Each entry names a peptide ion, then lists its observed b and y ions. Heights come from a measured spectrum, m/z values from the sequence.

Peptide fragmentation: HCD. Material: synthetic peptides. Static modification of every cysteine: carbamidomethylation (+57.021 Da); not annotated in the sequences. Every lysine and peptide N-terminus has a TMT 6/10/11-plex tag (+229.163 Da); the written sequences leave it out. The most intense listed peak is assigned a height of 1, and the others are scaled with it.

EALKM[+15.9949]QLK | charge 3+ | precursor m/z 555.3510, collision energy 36
<pre>
    359.2128 <0.706> <b1>
    376.2757 <1.000> <y1>
    430.2499 <0.353> <b2>
    450.7996 <0.765> <b4^2>
    489.3598 <0.471> <y2>
    524.3173 <0.118> <b5^2>
    543.3340 <0.412> <b3>
    561.3595 <0.118> <y5^2>
    588.3466 <0.118> <b6^2>
    617.4184 <0.412> <y3>
    617.9015 <0.059> <y6^2>
    644.8886 <0.235> <b7^2>
    653.4200 <0.235> <y7^2>
    764.4538 <0.118> <y4>
    900.5919 <0.118> <b4>
    1288.7699 <0.412> <b7>
</pre>

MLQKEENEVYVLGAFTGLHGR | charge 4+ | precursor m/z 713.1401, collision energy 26
<pre>
    175.1190 <0.030> <y1>
    185.1033 <0.020> <y3^2>
    232.1404 <0.060> <y2>
    320.6799 <0.070> <y6^2>
    369.1993 <0.060> <y3>
    394.2141 <0.110> <y7^2>
    429.7327 <0.060> <y8^2>
    458.2434 <0.120> <y9^2>
    480.3093 <0.030> <b4^2>
    482.2834 <0.050> <y4>
    514.7855 <0.210> <y10^2>
    539.3049 <0.230> <y5>
    544.8306 <0.030> <b5^2>
    564.3196 <0.050> <y11^2>
    609.3519 <0.080> <b6^2>
    640.3525 <0.290> <y6>
    645.8513 <0.060> <y12^2>
    666.3733 <0.050> <b7^2>
    695.3855 <0.020> <y13^2>
    730.8946 <0.450> <b8^2>
    780.4288 <0.910> <b9^2>
    787.4210 <0.280> <y7>
    830.4498 <0.030> <y20^3>
    858.4581 <0.170> <y8>
    861.9604 <0.990> <b10^2>
    873.4733 <0.090> <b19^3>
    892.4804 <0.030> <b20^3>
    911.4947 <1.000> <b11^2>
    915.4796 <0.750> <y9>
    968.0367 <0.180> <b12^2>
    996.5474 <0.180> <b13^2>
    1028.5636 <0.270> <y10>
    1032.0660 <0.200> <b14^2>
    1127.6320 <0.050> <y11>
    1290.6953 <0.040> <y12>
</pre>

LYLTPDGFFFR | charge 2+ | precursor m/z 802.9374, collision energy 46
<pre>
    175.1190 <0.660> <y1>
    322.1874 <0.140> <y2>
    343.2543 <1.000> <b1>
    469.2558 <0.070> <y3>
    506.3176 <0.790> <b2>
    616.3242 <0.030> <y4>
    619.4017 <0.390> <b3>
    673.3456 <0.730> <y5>
    720.4493 <0.260> <b4>
    788.3726 <0.020> <y6>
    885.4254 <0.060> <y7>
    932.5291 <0.060> <b6>
    986.4730 <0.010> <y8>
    989.5505 <0.050> <b7>
    1099.5571 <0.010> <y9>
    1262.6205 <0.010> <y10>
</pre>

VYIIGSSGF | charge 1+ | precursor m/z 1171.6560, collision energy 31
<pre>
    310.1397 <0.010> <y3>
    329.2386 <0.340> <b1>
    454.1932 <0.010> <y5>
    492.3019 <0.840> <b2>
    567.2773 <0.040> <y6>
    605.3860 <1.000> <b3>
    718.4701 <0.480> <b4>
    775.4915 <0.240> <b5>
    862.5236 <0.160> <b6>
    949.5556 <0.080> <b7>
    1006.5771 <0.040> <b8>
</pre>

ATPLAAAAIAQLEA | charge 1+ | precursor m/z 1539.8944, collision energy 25
<pre>
    402.2550 <0.120> <b2>
    612.3918 <0.100> <b4>
    683.4290 <0.220> <b5>
    754.4661 <0.260> <b6>
    825.5032 <0.370> <b7>
    896.5403 <0.550> <b8>
    1009.6243 <1.000> <b9>
    1080.6615 <0.640> <b10>
    1138.6466 <0.090> <y12>
    1208.7201 <0.620> <b11>
    1321.8041 <0.670> <b12>
    1450.8467 <0.530> <b13>
</pre>

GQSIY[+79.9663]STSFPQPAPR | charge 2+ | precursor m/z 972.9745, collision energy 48
<pre>
    175.1190 <0.550> <y1>
    272.1717 <0.620> <y2>
    287.1917 <1.000> <b1>
    343.2088 <0.070> <y3>
    415.2502 <0.810> <b2>
    440.2616 <0.580> <y4>
    502.2823 <0.760> <b3>
    568.3202 <0.020> <y5>
    615.3663 <0.460> <b4>
    665.3729 <0.240> <y6>
    812.4413 <0.070> <y7>
    858.3960 <0.090> <b5>
    899.4734 <0.060> <y8>
    945.4280 <0.030> <b6>
    1000.5211 <0.030> <y9>
    1046.4757 <0.010> <b7>
    1087.5531 <0.040> <y10>
</pre>